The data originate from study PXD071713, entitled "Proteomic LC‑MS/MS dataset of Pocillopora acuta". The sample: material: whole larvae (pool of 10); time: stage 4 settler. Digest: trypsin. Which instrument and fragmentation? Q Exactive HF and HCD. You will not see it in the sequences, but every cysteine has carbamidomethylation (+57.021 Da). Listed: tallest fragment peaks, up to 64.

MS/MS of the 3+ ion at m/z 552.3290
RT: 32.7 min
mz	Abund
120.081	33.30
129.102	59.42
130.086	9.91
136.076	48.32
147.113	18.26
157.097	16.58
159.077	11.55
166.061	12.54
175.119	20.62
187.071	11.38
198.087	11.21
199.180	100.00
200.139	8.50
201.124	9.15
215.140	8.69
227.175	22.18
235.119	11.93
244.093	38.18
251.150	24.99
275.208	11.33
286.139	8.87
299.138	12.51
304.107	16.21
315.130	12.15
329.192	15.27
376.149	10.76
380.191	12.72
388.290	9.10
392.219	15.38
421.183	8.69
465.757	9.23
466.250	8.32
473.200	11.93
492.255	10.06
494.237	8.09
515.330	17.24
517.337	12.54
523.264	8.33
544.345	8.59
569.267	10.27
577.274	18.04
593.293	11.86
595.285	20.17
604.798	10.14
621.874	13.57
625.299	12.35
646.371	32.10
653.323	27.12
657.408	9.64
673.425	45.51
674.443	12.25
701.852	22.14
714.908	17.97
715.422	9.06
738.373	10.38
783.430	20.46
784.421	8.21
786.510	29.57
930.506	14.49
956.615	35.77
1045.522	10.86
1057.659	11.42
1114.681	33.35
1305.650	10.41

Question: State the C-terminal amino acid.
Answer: Lysine, written K.

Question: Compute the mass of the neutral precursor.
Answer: The expression (m/z − 1.00728) × 3 evaluates to 1653.965 Da.

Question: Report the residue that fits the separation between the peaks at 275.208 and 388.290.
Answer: For a gap of 113.082, the match is leucine or isoleucine (L/I), with residue mass 113.084.

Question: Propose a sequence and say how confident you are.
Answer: IIDAGAGTGLIGVELKK (confidence 99%)

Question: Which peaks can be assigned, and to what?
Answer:
* 129.10 = y1-H2O
* 130.09 = y1-NH3
* 147.11 = y1
* 199.18 = a2
* 227.18 = b2
* 244.09 = int. DAG
* 275.21 = y2
* 286.14 = int. GVE
* 315.13 = int. DAGA
* 388.29 = y3
* 517.34 = y4
* 621.87 = y13++
* 673.43 = y6
* 714.91 = y15++
* 738.37 = b9-H2O
* 786.51 = y7
* 956.62 = y9
* 1057.66 = y10
* 1114.68 = y11

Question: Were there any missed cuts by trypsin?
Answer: Missed cleavage count: 1; located after K16.

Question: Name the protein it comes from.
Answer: Methyltransferase domain-containing protein (pdam_00023911, A0A3M6TZ15, Pocillopora damicornis), residues 128 to 144 (shared; other genes: 13).